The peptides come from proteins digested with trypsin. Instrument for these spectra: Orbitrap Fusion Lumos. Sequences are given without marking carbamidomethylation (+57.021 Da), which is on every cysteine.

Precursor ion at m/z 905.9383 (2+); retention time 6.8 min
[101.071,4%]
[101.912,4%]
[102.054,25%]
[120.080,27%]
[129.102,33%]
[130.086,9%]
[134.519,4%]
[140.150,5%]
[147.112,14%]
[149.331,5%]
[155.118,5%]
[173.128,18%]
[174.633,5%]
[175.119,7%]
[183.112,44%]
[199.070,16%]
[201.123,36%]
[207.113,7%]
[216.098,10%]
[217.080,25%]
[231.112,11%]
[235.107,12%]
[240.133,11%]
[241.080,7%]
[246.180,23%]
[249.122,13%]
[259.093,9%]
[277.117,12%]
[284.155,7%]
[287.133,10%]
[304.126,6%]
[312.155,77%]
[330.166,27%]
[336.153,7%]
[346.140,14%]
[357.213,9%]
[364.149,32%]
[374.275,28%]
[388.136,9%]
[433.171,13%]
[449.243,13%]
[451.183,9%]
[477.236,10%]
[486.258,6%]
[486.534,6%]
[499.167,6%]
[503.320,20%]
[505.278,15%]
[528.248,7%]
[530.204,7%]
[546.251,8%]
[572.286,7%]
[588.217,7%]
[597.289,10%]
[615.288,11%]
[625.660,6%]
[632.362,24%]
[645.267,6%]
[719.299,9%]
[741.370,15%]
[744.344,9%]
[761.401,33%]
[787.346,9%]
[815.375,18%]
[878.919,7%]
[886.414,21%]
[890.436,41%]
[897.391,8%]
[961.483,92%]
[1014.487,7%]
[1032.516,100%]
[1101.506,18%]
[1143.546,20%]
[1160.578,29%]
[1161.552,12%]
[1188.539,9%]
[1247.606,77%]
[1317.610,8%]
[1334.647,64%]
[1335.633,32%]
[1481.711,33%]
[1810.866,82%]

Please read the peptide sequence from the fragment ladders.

The precursor appears at m/z 905.9383 with charge 2+; its neutral mass is 1809.862 Da.

Series: y; read from: C-terminus; start: water plus a proton (19.018):
y1 147.112: +128.094 = K
y2 246.180: +99.068 = V
y3 374.275: +128.095 = K
y4 503.320: +129.045 = E
y5 632.362: +129.042 = E
y6 761.401: +129.039 = E
y7 890.436: +129.035 = E
y8 961.483: +71.047 = A
y9 1032.516: +71.033 = A
y10 1160.578: +128.062 = Q
y11 1247.606: +87.028 = S
y12 1334.647: +87.041 = S
y13 1481.711: +147.064 = F
Last y ion to whole peptide (MH+): 329.16 = a gap (residues unknown)

b series from the N-terminal end, starting value H+ (1.007):
b2 201.123: +200.116 = a gap, perhaps L/I + S, or T + V
b3 330.166: +129.043 = E
b4 477.236: +147.070 = F

Reading, N- to C-terminus: {200.116}EFSSQAAEEEEKVK (unresolved stretches are given as masses).

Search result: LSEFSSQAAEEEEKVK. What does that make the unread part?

The gap of 200.116 is LS, calculated 200.116.
Calculated mass 1809.863 Da; observed 1809.862 Da.

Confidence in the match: 99%
Fragment ions:
101.071  imm(Q)
102.054  imm(E)
120.080  imm(F)
129.102  y1-H2O
130.086  y1-NH3
147.112  y1
173.128  a2
183.112  b2-H2O
199.070  internal SE-H2O
201.123  b2
207.113  internal FS-CO
216.098  internal SQ
217.080  internal SE
235.107  internal FS
241.080  internal EE-H2O
246.180  y2
249.122  internal EF-CO
259.093  internal EE
277.117  internal EF
287.133  internal SQA
312.155  b3-H2O
330.166  b3
346.140  internal SEF-H2O
357.213  internal EKV
364.149  internal SEF
374.275  y3
388.136  internal EEE
451.183  internal SEFS
477.236  b4
486.258  internal EEKV
503.320  y4
546.251  b5-H2O
572.286  y10-NH3^2
632.362  y5
741.370  y13^2
761.401  y6
890.436  y7
961.483  y8
1032.516  y9
1143.546  y10-NH3
1160.578  y10
1247.606  y11
1317.610  y12-NH3
1334.647  y12
1481.711  y13
1810.866  prec